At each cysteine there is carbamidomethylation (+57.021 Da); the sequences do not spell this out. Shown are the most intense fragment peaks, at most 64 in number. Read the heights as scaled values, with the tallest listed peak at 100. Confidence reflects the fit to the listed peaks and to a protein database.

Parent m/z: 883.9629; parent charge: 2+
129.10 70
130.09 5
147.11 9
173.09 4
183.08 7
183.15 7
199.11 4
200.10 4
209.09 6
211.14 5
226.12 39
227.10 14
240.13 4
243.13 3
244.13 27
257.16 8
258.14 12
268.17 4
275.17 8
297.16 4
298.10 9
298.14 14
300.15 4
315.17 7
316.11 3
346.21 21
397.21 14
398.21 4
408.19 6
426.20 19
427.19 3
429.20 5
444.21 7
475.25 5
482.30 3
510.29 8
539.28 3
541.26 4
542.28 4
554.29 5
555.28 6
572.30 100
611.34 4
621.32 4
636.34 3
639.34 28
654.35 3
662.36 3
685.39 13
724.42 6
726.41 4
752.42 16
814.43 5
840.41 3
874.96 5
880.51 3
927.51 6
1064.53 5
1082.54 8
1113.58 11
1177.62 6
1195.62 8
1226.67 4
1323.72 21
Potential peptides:
* EADKPLGELEIPEAQK (high)
PTMs: none
Chemical formula: C77H127N19O28
Precursor mass error: +0.8 ppm
Observed mass: 1765.911 Da
Peak labels: {"147.11": "y1 +K", "275.17": "y2 +Q", "346.21": "y3 +A", "475.25": "y4 +E", "572.30": "y5 +P", "685.39": "y6 +I", "814.43": "y7 +E", "927.51": "y8 +L", "1113.58": "y10 +GE", "1226.67": "y11 +L", "1323.72": "y12 +P", "662.36": "y12^2", "726.41": "y13^2 +K", "316.11": "b3 +EAD", "444.21": "b4 +K", "541.26": "b5 +P", "654.35": "b6 +L", "840.41": "b8 +GE", "1082.54": "b10 +LE", "1195.62": "b11 +I", "129.10": "y1-H2O", "130.09": "y1-NH3", "257.16": "y2-H2O", "258.14": "y2-NH3", "554.29": "y5-H2O", "555.28": "y5-NH3", "183.08": "b2-H2O", "298.10": "b3-H2O", "426.20": "b4-H2O", "636.34": "b6-H2O", "1064.53": "b10-H2O", "1177.62": "b11-H2O", "173.09": "a2", "874.96": "prec-H2O^2", "183.15": "internal PL-CO", "199.11": "internal PE-CO", "200.10": "internal AQ", "209.09": "internal PE-H2O", "211.14": "internal PL", "227.10": "internal PE", "243.13": "internal EL", "244.13": "internal DK", "268.17": "internal PLG", "298.14": "internal PEA", "300.15": "internal LGE", "315.17": "internal ADK", "397.21": "internal PLGE", "429.20": "internal GELE", "510.29": "internal PLGEL", "639.34": "internal PLGELE"}

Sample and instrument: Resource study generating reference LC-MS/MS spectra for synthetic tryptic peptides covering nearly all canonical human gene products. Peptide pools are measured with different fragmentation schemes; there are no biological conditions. Conditions of this sample: run type: standard. Fragmentation: HCD. Material: synthetic peptides.